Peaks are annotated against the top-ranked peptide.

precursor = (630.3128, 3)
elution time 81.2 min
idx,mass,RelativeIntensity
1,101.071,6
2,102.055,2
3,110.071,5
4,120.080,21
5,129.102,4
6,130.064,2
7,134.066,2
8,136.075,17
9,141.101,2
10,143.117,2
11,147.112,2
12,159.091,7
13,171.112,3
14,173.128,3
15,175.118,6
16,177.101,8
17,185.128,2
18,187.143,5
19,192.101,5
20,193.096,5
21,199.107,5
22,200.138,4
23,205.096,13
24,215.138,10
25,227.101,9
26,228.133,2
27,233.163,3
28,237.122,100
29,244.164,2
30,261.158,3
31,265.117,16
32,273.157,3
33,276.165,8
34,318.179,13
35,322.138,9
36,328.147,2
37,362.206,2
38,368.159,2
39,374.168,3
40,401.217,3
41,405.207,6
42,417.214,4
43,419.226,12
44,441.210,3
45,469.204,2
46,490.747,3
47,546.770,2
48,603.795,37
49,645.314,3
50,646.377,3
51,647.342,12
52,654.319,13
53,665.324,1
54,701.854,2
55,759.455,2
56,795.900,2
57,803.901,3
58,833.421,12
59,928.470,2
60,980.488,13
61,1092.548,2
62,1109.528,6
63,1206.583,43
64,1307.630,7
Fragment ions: 175.118 y1 +R, 276.165 y2 +T, 405.207 y3 +E, 647.342 y4 +K(gg), 833.421 y5 +W, 417.214 y5++, 980.488 y6 +F, 490.747 y6++, 1109.528 y7 +E, 1206.583 y8 +P, 603.795 y8++, 1307.630 y9 +T, 654.319 y9++, 265.117 b2 +TY, 322.138 b3 +G, 469.204 b4 +F, 645.314 y9-H2O++, 701.854 y10-H2O++, 803.901 y12-H2O++, 665.324 b6-H2O, 237.122 a2, 441.210 a4, 171.112 internal TP-CO, 177.101 internal GF-CO, 187.143 internal LT-CO, 199.107 internal TP, 205.096 internal GF, 215.138 internal LT, 227.101 internal PE, 233.163 internal FL-CO, 261.158 internal FL, 318.179 internal GFL, 328.147 internal TPE, 362.206 internal FLT, 368.159 internal YGF, 374.168 internal PEF, 419.226 internal GFLT, 102.055 immonium E, 120.080 immonium F, 136.075 immonium Y, 159.091 immonium W
Rank 1: TYGFLTPEFWK(gg)ETR, 99%
Precursor mass error: +0.5 ppm | Bonds covered: 12 of 13 | Observed mass: 1887.917 Da

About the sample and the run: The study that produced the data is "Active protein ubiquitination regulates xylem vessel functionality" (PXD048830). Derived from Arabidopsis thaliana. Urea lysis, filter-aided trypsin digestion, K-ε-GG immunoaffinity enrichment of ubiquitinated peptides, label-free; EASY-nLC 1200 C18 115 min gradient, Q Exactive Plus, data-dependent TOP15. Sample conditions: material: seedling; treatment: dexamethasone (DEX); dose: 10 uM; time: 6 h; medium: Murashige and Skoog medium; extract: ubiquitin remnant (K-ε-GG) peptide immunoprecipitation. The protease here was trypsin. Acquired on Q Exactive Plus with HCD.